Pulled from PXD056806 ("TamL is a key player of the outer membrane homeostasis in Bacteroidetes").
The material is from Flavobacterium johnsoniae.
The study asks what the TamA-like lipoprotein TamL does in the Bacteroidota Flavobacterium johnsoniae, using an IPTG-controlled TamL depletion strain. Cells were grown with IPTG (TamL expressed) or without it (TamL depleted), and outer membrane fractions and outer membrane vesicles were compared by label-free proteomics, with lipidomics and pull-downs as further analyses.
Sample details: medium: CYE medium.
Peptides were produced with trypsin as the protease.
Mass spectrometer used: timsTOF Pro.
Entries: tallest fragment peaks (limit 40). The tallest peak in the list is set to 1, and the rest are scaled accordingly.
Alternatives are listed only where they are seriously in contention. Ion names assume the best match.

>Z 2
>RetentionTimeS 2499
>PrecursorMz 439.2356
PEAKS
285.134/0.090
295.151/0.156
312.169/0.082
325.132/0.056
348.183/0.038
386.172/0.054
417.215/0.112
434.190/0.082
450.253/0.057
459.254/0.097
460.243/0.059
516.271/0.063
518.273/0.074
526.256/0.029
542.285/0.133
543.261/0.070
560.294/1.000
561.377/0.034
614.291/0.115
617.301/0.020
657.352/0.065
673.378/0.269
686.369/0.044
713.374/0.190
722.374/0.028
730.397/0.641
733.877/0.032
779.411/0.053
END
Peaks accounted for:
285.13	internal FH
295.15	y2-NH3
459.25	y3
542.29	y4-H2O
543.26	y4-NH3
560.29	y4
673.38	y5
713.37	y6-NH3
730.40	y6
Sequence: FGITFHR
Confidence: 0.99
Molecular formula: C42H60N12O9 | Calculated mass: 876.4606 Da | Precursor mass error: -4.5 ppm | Cleavages seen: 4 of 6 | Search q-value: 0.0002 | Protein: UvrABC system protein C (uvrC, A5FM03) | Location: 528-534